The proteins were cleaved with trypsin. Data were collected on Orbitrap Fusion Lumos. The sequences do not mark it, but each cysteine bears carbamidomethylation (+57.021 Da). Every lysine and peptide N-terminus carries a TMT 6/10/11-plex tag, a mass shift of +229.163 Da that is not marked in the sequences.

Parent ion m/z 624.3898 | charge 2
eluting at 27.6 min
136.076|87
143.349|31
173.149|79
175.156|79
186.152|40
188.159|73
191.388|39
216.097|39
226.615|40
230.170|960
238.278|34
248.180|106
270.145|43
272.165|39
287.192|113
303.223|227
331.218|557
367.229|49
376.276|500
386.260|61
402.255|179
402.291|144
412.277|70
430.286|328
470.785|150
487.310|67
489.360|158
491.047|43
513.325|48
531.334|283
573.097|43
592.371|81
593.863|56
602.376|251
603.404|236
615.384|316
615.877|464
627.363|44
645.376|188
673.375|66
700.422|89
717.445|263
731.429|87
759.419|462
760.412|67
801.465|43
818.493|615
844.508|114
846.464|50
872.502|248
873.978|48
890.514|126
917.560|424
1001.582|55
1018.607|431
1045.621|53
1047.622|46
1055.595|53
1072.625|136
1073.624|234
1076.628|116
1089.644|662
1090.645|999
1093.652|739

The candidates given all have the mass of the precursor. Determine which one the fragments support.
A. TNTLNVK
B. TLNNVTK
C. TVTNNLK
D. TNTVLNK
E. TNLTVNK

Option C.

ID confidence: secure
Annotation:
mz,ion
376.276,y1
489.360,y2
603.404,y3
717.445,y4
818.493,y5
917.560,y6
331.218,b1
430.286,b2
531.334,b3
645.376,b4
759.419,b5
872.502,b6
700.422,y4-NH3
801.465,y5-NH3
412.277,b2-H2O
513.325,b3-H2O
627.363,b4-H2O
303.223,a1
402.291,a2
731.429,a5
844.508,a6
615.384,p-H2O++
615.877,p-NH3++
216.097,internal TN
230.170,tag ion